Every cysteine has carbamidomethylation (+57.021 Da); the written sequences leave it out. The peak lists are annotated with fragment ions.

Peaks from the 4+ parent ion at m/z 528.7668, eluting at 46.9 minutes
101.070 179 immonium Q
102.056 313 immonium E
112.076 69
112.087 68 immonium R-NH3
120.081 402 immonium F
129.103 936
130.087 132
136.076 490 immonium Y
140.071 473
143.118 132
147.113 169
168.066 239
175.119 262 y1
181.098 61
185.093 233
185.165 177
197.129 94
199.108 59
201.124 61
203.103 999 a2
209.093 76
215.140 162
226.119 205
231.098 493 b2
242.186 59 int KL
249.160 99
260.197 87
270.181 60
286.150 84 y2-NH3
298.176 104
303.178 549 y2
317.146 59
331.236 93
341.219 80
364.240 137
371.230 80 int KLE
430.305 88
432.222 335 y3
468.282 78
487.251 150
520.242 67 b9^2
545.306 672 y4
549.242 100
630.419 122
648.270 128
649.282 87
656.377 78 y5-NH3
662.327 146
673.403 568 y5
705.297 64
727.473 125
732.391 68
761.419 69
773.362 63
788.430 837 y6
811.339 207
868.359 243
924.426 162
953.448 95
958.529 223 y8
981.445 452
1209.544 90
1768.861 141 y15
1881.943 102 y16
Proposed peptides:
  TELYGRGDFDGIDKLEQR (confident)
Modifications: none
Calculated mass: 2111.0283 Da
Backbone bonds with an ion: 10 of 17
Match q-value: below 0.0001

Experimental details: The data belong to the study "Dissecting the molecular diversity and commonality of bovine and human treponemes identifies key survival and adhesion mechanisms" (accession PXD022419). The sample: material: cell pellet. The protease used was trypsin. Tandem mass spectra were obtained on Q Exactive.